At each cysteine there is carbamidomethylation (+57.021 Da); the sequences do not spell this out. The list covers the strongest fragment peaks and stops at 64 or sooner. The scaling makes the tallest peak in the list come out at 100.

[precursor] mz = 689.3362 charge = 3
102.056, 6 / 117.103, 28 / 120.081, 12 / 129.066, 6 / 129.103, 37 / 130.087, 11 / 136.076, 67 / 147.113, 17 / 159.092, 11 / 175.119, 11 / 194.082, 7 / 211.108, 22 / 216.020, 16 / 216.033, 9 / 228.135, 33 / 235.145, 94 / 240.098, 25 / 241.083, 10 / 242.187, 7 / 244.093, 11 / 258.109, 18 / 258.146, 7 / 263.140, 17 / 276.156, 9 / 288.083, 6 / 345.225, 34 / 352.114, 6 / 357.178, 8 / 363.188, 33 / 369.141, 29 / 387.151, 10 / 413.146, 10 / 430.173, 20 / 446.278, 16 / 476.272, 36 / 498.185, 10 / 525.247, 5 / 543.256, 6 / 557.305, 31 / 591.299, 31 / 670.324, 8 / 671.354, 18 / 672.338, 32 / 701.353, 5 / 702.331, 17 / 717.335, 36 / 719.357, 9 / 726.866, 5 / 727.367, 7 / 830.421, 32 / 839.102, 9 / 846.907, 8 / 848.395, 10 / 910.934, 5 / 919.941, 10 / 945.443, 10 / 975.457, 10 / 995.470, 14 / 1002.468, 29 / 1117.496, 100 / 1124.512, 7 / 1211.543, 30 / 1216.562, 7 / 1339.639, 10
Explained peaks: y1 +K 147.113 | y2 +E 276.156 | y3 +S 363.188 | y4 +L 476.272 | y5 +N[Deamidated] 591.299 | y6 +Q 719.357 | y7 +E 848.395 | y8 +F 995.470 | y9 +E 1124.512 | y10 +S 1211.543 | y11 +K 1339.639 | y11^2+ 670.324 | y12^2+ +L 726.866 | y15^2+ +EQE 919.941 | b2 +VQ 228.135 | b3 +E 357.178 | b6 +QEL 727.367 | y1-H2O 129.103 | y1-NH3 130.087 | y2-H2O 258.146 | y6-H2O 701.353 | y6-NH3 702.331 | y14-NH3^2+ 846.907 | y15-H2O^2+ 910.934 | y16-NH3^2+ 975.457 | b2-NH3 211.108 | internal EQE-H2O 369.141 | internal EQE 387.151 | imm(E) 102.056 | imm(F) 120.081
Best candidate: VQEQELKSEFEQN[Deamidated]LSEK
Assignment confidence: 99%
Close rivals: none
Elemental formula: C88H140N22O35 | Mass error: +0.8 ppm | Backbone bonds with an ion: 14 of 16 | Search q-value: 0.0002 | Source protein: MICOS complex subunit MIC60 (IMMT, Q16891)

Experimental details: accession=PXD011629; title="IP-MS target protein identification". Monoclonal antibodies were used to immunoprecipitate their target proteins from cell culture extracts, maize or zebrafish tissue lysates. The specific bands, identified by comparison with a negative antibody control on SDS-PAGE and Western blot, were excised and analysed by LC-MS/MS to identify the antigen. The sample: material: SDS-PAGE gel band of immunoprecipitate; treatment: immunoprecipitation with monoclonal antibody; extract: antibody pull-down, in-gel digest. Cleavage enzyme: trypsin. Fragmentation was carried out by HCD.